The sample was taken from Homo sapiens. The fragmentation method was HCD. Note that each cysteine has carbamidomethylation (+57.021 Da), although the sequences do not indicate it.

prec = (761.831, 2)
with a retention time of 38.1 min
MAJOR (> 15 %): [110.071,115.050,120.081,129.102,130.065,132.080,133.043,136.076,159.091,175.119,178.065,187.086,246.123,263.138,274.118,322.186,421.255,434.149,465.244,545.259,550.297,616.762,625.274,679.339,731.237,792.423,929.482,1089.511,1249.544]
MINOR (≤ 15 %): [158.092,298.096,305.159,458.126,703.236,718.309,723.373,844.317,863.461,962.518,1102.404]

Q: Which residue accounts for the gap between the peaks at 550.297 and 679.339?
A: The distance between the peaks is 129.042, which fits the residue mass of glutamate (E), 129.043.

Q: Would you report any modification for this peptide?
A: No, none.

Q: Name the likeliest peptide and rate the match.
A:
1. SWCCHLEEVFR (prob. 99%)

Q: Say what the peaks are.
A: immonium H = 110.071; immonium F = 120.081; immonium C(cam) = 133.043; y1-NH3 = 158.092; immonium W = 159.091; y1 = 175.119; a2 = 246.123; b2 = 274.118; CH internal = 298.096; y2-NH3 = 305.159; y2 = 322.186; y3 = 421.255; b3 = 434.149; CCH internal = 458.126; y7++ = 465.244; y8++ = 545.259; y4 = 550.297; y9-NH3++ = 616.762; y9++ = 625.274; y5 = 679.339; y10++ = 718.309; b5 = 731.237; y6 = 792.423; b6 = 844.317; y7 = 929.482; y8 = 1089.511; b8 = 1102.404; y9 = 1249.544

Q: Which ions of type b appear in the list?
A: b2, b3, b5, b6 and b8.